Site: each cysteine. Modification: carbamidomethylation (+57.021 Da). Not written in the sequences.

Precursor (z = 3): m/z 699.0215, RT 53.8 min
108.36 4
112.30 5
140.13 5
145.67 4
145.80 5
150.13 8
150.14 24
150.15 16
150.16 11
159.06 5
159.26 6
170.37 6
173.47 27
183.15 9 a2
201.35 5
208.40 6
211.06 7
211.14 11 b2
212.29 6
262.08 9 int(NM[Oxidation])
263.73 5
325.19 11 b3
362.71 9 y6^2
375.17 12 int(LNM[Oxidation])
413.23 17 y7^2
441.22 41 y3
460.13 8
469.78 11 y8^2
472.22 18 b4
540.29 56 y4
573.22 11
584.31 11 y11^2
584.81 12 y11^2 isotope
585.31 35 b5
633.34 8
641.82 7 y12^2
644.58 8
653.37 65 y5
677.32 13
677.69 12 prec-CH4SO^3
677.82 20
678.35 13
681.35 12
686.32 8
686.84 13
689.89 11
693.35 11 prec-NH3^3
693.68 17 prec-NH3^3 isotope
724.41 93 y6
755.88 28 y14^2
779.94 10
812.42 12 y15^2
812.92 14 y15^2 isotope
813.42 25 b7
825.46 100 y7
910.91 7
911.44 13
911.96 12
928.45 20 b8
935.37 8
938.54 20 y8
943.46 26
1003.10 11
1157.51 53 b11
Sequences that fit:
1) PLNM[Oxidation]ILDDGGDLTALVHER (prob. 99%)
Mods: oxidation on M4; Elemental formula: C89H147N25O31S; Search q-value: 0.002; Observed mass: 2094.043 Da; Residues whose order the peaks leave open: P1-L2, L6-D7, G9-D11, H17-R19

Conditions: Taxon: Schizosaccharomyces japonicus. Recorded for this sample: material: vegetative cells; genotype: parental strain (untagged); treatment: no bait (parental control); extract: streptavidin enrichment of biotinylated proteins. The digest was prepared with trypsin. The instrument in this experiment was Orbitrap Fusion; ions were fragmented by HCD.